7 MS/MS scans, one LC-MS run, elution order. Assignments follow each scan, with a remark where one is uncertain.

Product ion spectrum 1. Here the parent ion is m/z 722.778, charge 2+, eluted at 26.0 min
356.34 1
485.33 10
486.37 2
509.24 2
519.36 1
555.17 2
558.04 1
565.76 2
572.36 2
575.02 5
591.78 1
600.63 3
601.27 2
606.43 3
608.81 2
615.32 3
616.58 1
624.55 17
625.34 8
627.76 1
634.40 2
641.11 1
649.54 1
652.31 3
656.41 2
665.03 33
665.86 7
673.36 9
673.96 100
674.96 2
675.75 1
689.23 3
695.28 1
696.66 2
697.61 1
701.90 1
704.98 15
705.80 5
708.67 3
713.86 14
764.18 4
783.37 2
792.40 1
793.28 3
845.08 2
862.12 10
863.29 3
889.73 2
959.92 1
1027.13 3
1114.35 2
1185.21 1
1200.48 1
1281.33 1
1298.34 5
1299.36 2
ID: NTDSHS[+79.9663]AS[+79.9663]PQLK, 0.90; NTDS[+79.9663]HSAS[+79.9663]PQLK, 0.05
Same sequence; the site is what is uncertain.
Explained peaks (best match):
356.34 1 unknown
485.33 10 y4
486.37 2 y4 isotope
509.24 2 unknown
519.36 1 unknown
555.17 2 unknown
558.04 1 unknown
565.76 2 unknown
572.36 2 unknown
575.02 5 unknown
591.78 1 unknown
600.63 3 b11-98^2
601.27 2 unknown
606.43 3 unknown
608.81 2 unknown
615.32 3 y10^2
616.58 1 unknown
624.55 17 unknown
625.34 8 unknown
627.76 1 unknown
634.40 2 y5-18
641.11 1 unknown
649.54 1 unknown
652.31 3 y5
656.41 2 unknown
665.03 33 unknown
665.86 7 unknown
673.36 9 unknown
673.96 100 p-98^2
674.96 2 unknown
675.75 1 unknown
689.23 3 unknown
695.28 1 b7-98
696.66 2 unknown
697.61 1 unknown
701.90 1 unknown
704.98 15 b6-17
705.80 5 b6-17 isotope
708.67 3 unknown
713.86 14 p-18^2
764.18 4 unknown
783.37 2 unknown
792.40 1 y7-98
793.28 3 b7
845.08 2 unknown
862.12 10 b8-98
863.29 3 b8-98 isotope
889.73 2 unknown
959.92 1 unknown
1027.13 3 unknown
1114.35 2 y9
1185.21 1 unknown
1200.48 1 b11-98
1281.33 1 unknown
1298.34 5 b11
1299.36 2 b11 isotope

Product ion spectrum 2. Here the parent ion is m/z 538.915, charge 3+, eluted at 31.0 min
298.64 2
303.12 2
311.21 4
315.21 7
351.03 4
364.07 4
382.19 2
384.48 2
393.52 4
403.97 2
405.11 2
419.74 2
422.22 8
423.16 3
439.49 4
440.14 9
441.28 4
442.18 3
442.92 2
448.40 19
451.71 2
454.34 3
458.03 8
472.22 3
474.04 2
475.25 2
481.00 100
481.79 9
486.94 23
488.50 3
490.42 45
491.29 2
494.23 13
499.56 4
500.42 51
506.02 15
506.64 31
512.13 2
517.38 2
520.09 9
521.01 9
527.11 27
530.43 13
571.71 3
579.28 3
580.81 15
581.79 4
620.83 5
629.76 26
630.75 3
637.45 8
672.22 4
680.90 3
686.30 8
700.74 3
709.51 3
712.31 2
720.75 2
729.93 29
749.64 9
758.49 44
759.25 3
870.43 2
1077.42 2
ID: VGSLT[+79.9663]PPSS[+79.9663]PKTQR, 0.50; VGSLTPPS[+79.9663]S[+79.9663]PKTQR, 0.20; VGSLT[+79.9663]PPS[+79.9663]SPKTQR, 0.15; VGSLTPPSS[+79.9663]PKT[+79.9663]QR, 0.10
Same sequence; the site is what is uncertain.
Explained peaks (best match):
298.64 2 unknown
303.12 2 unknown
311.21 4 unknown
315.21 7 y5^2
351.03 4 unknown
364.07 4 unknown
382.19 2 unknown
384.48 2 unknown
393.52 4 unknown
403.97 2 unknown
405.11 2 unknown
419.74 2 unknown
422.22 8 unknown
423.16 3 unknown
439.49 4 unknown
440.14 9 b5-98
441.28 4 unknown
442.18 3 unknown
442.92 2 unknown
448.40 19 unknown
451.71 2 unknown
454.34 3 unknown
458.03 8 y11^3
472.22 3 unknown
474.04 2 unknown
475.25 2 unknown
481.00 100 unknown
481.79 9 unknown
486.94 23 y12^3
488.50 3 unknown
490.42 45 y9-98^2 or y8^2
491.29 2 unknown
494.23 13 unknown
499.56 4 unknown
500.42 51 unknown
506.02 15 y13^3
506.64 31 p-98^3
512.13 2 unknown
517.38 2 unknown
520.09 9 b5-18
521.01 9 unknown
527.11 27 unknown
530.43 13 y9-18^2
571.71 3 unknown
579.28 3 unknown
580.81 15 y10-98^2
581.79 4 unknown
620.83 5 unknown
629.76 26 y10^2
630.75 3 unknown
637.45 8 y11-98^2
672.22 4 unknown
680.90 3 y12-98^2
686.30 8 y11^2
700.74 3 unknown
709.51 3 y13-98^2
712.31 2 unknown
720.75 2 unknown
729.93 29 y12^2
749.64 9 unknown
758.49 44 y13^2
759.25 3 unknown
870.43 2 unknown
1077.42 2 y9

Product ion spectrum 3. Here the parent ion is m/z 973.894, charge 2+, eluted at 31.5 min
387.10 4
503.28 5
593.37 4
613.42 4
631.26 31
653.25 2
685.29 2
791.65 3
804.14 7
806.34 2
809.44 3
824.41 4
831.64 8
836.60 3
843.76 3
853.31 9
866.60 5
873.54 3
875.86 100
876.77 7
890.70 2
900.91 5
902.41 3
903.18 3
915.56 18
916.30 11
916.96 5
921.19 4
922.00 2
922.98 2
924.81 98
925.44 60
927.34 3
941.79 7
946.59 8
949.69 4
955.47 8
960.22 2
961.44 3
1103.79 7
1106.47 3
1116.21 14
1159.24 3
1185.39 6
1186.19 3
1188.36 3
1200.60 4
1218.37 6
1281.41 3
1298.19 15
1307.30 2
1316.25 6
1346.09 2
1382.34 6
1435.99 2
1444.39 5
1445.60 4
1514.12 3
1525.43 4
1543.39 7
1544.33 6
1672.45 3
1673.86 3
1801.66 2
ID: LESHGS[+79.9663]S[+79.9663]EESLQVQEK, 0.80; LES[+79.9663]HGSS[+79.9663]EESLQVQEK, 0.15
Same sequence; the site is what is uncertain.
Explained peaks (best match):
387.10 4 y3-17
503.28 5 y4
593.37 4 b6-98
613.42 4 unknown
631.26 31 y5
653.25 2 unknown
685.29 2 unknown
791.65 3 unknown
804.14 7 unknown
806.34 2 unknown
809.44 3 y13^2
824.41 4 unknown
831.64 8 y7
836.60 3 unknown
843.76 3 unknown
853.31 9 y14^2
866.60 5 unknown
873.54 3 unknown
875.86 100 unknown
876.77 7 unknown
890.70 2 unknown
900.91 5 unknown
902.41 3 unknown
903.18 3 unknown
915.56 18 unknown
916.30 11 unknown
916.96 5 unknown
921.19 4 unknown
922.00 2 unknown
922.98 2 unknown
924.81 98 p-98^2
925.44 60 unknown
927.34 3 unknown
941.79 7 unknown
946.59 8 unknown
949.69 4 unknown
955.47 8 unknown
960.22 2 unknown
961.44 3 unknown
1103.79 7 unknown
1106.47 3 unknown
1116.21 14 b9
1159.24 3 unknown
1185.39 6 b10-18
1186.19 3 unknown
1188.36 3 unknown
1200.60 4 unknown
1218.37 6 b11-98
1281.41 3 unknown
1298.19 15 b11-18
1307.30 2 unknown
1316.25 6 b11
1346.09 2 unknown
1382.34 6 y12-98
1435.99 2 unknown
1444.39 5 b12
1445.60 4 unknown
1514.12 3 unknown
1525.43 4 b13-18
1543.39 7 b13
1544.33 6 b13 isotope
1672.45 3 unknown
1673.86 3 unknown
1801.66 2 unknown

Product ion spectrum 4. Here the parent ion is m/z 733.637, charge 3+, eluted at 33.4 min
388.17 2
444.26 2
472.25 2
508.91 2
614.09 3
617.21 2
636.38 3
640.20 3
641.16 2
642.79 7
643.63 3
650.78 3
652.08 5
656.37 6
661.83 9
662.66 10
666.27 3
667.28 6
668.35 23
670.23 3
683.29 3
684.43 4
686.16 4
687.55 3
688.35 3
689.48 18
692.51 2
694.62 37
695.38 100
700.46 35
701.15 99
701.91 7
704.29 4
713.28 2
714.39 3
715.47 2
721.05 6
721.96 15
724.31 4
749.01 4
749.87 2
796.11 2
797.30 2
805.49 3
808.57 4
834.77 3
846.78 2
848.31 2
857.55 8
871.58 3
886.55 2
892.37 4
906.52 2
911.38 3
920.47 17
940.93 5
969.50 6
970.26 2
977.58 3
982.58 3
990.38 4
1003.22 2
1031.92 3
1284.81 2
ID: FNGS[+79.9663]SEDAS[+79.9663]QETVSKPSLR, 0.60; FNGSS[+79.9663]EDAS[+79.9663]QETVSKPSLR, 0.20; FNGS[+79.9663]SEDASQETVS[+79.9663]KPSLR, 0.05
Same sequence; the site is what is uncertain.
Explained peaks (best match):
388.17 2 b4-98
444.26 2 unknown
472.25 2 y4
508.91 2 y9^2
614.09 3 unknown
617.21 2 unknown
636.38 3 unknown
640.20 3 unknown
641.16 2 unknown
642.79 7 unknown
643.63 3 unknown
650.78 3 unknown
652.08 5 unknown
656.37 6 y11^2
661.83 9 unknown
662.66 10 unknown
666.27 3 unknown
667.28 6 unknown
668.35 23 unknown
670.23 3 unknown
683.29 3 unknown
684.43 4 unknown
686.16 4 unknown
687.55 3 y6
688.35 3 unknown
689.48 18 unknown
692.51 2 unknown
694.62 37 unknown
695.38 100 unknown
700.46 35 unknown
701.15 99 p-98^3
701.91 7 unknown
704.29 4 unknown
713.28 2 unknown
714.39 3 unknown
715.47 2 unknown
721.05 6 unknown
721.96 15 unknown
724.31 4 unknown
749.01 4 unknown
749.87 2 unknown
796.11 2 unknown
797.30 2 unknown
805.49 3 unknown
808.57 4 y15-98^2
834.77 3 unknown
846.78 2 unknown
848.31 2 unknown
857.55 8 y15^2
871.58 3 unknown
886.55 2 unknown
892.37 4 unknown
906.52 2 unknown
911.38 3 unknown
920.47 17 y17-98^2
940.93 5 y16^2
969.50 6 y17^2
970.26 2 unknown
977.58 3 y18-98^2
982.58 3 unknown
990.38 4 unknown
1003.22 2 unknown
1031.92 3 unknown
1284.81 2 unknown

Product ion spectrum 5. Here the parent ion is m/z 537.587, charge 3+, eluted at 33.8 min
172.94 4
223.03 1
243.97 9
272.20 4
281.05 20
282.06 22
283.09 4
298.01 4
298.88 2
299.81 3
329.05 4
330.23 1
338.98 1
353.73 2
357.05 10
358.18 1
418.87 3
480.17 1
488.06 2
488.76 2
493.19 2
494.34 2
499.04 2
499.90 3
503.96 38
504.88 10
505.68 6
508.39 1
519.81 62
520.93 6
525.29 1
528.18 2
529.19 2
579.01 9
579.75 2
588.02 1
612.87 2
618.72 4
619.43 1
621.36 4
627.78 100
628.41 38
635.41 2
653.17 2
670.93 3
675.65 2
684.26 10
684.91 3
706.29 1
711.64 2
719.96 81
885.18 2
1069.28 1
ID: TAAIPINGS[+79.9663]PRT[+79.9663]PR, 0.99
Explained peaks:
172.94 4 b2
223.03 1 unknown
243.97 9 b3
272.20 4 y2
281.05 20 unknown
282.06 22 unknown
283.09 4 unknown
298.01 4 unknown
298.88 2 unknown
299.81 3 unknown
329.05 4 a4
330.23 1 unknown
338.98 1 unknown
353.73 2 unknown
357.05 10 b4
358.18 1 b4 isotope
418.87 3 y10^3
480.17 1 unknown
488.06 2 unknown
488.76 2 unknown
493.19 2 unknown
494.34 2 unknown
499.04 2 unknown
499.90 3 unknown
503.96 38 y13^3
504.88 10 unknown
505.68 6 unknown
508.39 1 unknown
519.81 62 unknown
520.93 6 unknown
525.29 1 unknown
528.18 2 unknown
529.19 2 unknown
579.01 9 y9^2 or y10-98^2
579.75 2 unknown
588.02 1 unknown
612.87 2 unknown
618.72 4 y10-18^2
619.43 1 unknown
621.36 4 b12-98^2
627.78 100 y10^2
628.41 38 unknown
635.41 2 y11-98^2
653.17 2 unknown
670.93 3 y12-98^2
675.65 2 unknown
684.26 10 y11^2
684.91 3 unknown
706.29 1 unknown
711.64 2 unknown
719.96 81 y12^2
885.18 2 unknown
1069.28 1 unknown

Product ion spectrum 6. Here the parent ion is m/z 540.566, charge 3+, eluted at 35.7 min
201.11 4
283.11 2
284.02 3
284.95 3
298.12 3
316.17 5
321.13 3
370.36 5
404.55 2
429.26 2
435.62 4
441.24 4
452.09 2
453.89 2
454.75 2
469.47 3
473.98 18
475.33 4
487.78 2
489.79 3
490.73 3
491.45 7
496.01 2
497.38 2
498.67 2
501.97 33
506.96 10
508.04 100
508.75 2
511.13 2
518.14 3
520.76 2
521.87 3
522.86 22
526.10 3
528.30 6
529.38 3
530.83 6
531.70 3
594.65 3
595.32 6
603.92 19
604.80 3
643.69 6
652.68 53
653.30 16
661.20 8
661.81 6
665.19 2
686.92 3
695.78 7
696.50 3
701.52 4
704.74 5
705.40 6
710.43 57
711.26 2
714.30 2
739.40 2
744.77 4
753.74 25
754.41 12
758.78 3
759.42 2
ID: ISDPLTSS[+79.9663]PGRSS[+79.9663]R, 0.50; ISDPLTSS[+79.9663]PGRS[+79.9663]SR, 0.45
Same sequence; the site is what is uncertain.
Explained peaks (best match):
201.11 4 b2
283.11 2 unknown
284.02 3 unknown
284.95 3 unknown
298.12 3 unknown
316.17 5 b3
321.13 3 unknown
370.36 5 unknown
404.55 2 unknown
429.26 2 unknown
435.62 4 unknown
441.24 4 unknown
452.09 2 unknown
453.89 2 unknown
454.75 2 unknown
469.47 3 unknown
473.98 18 y12^3
475.33 4 unknown
487.78 2 unknown
489.79 3 unknown
490.73 3 unknown
491.45 7 unknown
496.01 2 unknown
497.38 2 unknown
498.67 2 unknown
501.97 33 unknown
506.96 10 unknown
508.04 100 p-98^3
508.75 2 unknown
511.13 2 unknown
518.14 3 unknown
520.76 2 unknown
521.87 3 unknown
522.86 22 unknown
526.10 3 unknown
528.30 6 unknown
529.38 3 unknown
530.83 6 unknown
531.70 3 unknown
594.65 3 unknown
595.32 6 unknown
603.92 19 y11-98^2
604.80 3 unknown
643.69 6 unknown
652.68 53 y11^2
653.30 16 unknown
661.20 8 y12-98^2
661.81 6 unknown
665.19 2 unknown
686.92 3 unknown
695.78 7 unknown
696.50 3 unknown
701.52 4 unknown
704.74 5 unknown
705.40 6 unknown
710.43 57 y12^2
711.26 2 unknown
714.30 2 unknown
739.40 2 y6
744.77 4 unknown
753.74 25 y13^2
754.41 12 unknown
758.78 3 unknown
759.42 2 unknown

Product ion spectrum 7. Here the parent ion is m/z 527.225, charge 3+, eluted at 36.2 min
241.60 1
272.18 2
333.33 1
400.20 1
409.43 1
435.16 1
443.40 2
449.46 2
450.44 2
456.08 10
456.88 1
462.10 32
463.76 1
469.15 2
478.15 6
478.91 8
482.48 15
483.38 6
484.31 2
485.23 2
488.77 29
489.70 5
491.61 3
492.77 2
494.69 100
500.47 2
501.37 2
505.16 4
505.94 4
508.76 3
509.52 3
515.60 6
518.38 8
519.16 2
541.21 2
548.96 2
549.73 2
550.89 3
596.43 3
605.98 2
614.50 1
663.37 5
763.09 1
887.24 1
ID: SS[+79.9663]PQHSLS[+79.9663]NPLPR, 0.40; SS[+79.9663]PQHS[+79.9663]LSNPLPR, 0.35; S[+79.9663]SPQHS[+79.9663]LSNPLPR, 0.10; S[+79.9663]SPQHSLS[+79.9663]NPLPR, 0.10
Same sequence; the site is what is uncertain.
Explained peaks (best match):
241.60 1 unknown
272.18 2 y2
333.33 1 unknown
400.20 1 unknown
409.43 1 unknown
435.16 1 unknown
443.40 2 unknown
449.46 2 unknown
450.44 2 unknown
456.08 10 unknown
456.88 1 unknown
462.10 32 b4-18
463.76 1 unknown
469.15 2 unknown
478.15 6 unknown
478.91 8 unknown
482.48 15 y4 or y8^2
483.38 6 unknown
484.31 2 unknown
485.23 2 unknown
488.77 29 unknown
489.70 5 unknown
491.61 3 unknown
492.77 2 unknown
494.69 100 p-98^3
500.47 2 unknown
501.37 2 unknown
505.16 4 unknown
505.94 4 unknown
508.76 3 unknown
509.52 3 unknown
515.60 6 unknown
518.38 8 unknown
519.16 2 unknown
541.21 2 unknown
548.96 2 unknown
549.73 2 unknown
550.89 3 y9^2
596.43 3 y5
605.98 2 unknown
614.50 1 unknown
663.37 5 y11^2
763.09 1 unknown
887.24 1 unknown

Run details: The analysed material came from Mus musculus. Part of a tissue atlas of mouse protein expression and phosphorylation across nine tissues. These runs hold brain protein expression profiled by GeLC-MS, with 12 gel slices, and testis phosphoproteome profiled by SCX fractionation and IMAC enrichment, with 12 fractions each injected twice. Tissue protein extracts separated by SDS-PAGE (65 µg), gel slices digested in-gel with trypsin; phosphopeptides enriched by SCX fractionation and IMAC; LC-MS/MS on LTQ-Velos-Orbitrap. The sample: run type: fraction series; material: testis; extract: phosphopeptides, SCX-IMAC enrichment; fraction: 5. Protease used: trypsin. Fragmentation method: CID. Fragment tolerance: 0.5 m/z.